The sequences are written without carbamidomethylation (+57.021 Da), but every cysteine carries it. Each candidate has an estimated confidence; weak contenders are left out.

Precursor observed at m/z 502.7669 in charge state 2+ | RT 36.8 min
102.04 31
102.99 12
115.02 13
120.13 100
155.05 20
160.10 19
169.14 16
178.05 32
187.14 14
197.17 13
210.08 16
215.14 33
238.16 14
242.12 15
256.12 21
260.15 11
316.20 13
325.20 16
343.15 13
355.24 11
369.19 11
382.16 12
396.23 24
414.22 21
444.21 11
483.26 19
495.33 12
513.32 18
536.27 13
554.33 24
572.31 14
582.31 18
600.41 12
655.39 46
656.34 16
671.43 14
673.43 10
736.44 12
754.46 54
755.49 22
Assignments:
120.13: y1 +T
197.17: b2 +VP
355.24: b4 +GT
513.32: b6 +SA
600.41: b7 +S
671.43: b8 +A
215.14: y2-H2O
316.20: y3-H2O
495.33: b6-H2O
582.31: b7-H2O
754.46: b9-H2O
169.14: a2
755.49: b9-H2O isotope
First choice: VPGTSASATLT (confidence 0.99)
PTMs: none
Elemental formula: C42H73N11O17
Calculated monoisotopic mass: 1003.5186 Da
Explained intensity: 41%
Backbone bonds with an ion: 6 of 10
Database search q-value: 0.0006
Measured neutral mass: 1003.519 Da
Peptide ends: one end was not made by the enzyme
Stretches of unproven order: V1-P2, G3-T4, S5-A6, T9-L10

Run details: For digestion, trypsin was used. Fragmented using HCD. Fragment masses are of low resolution, good to about 0.5 m/z.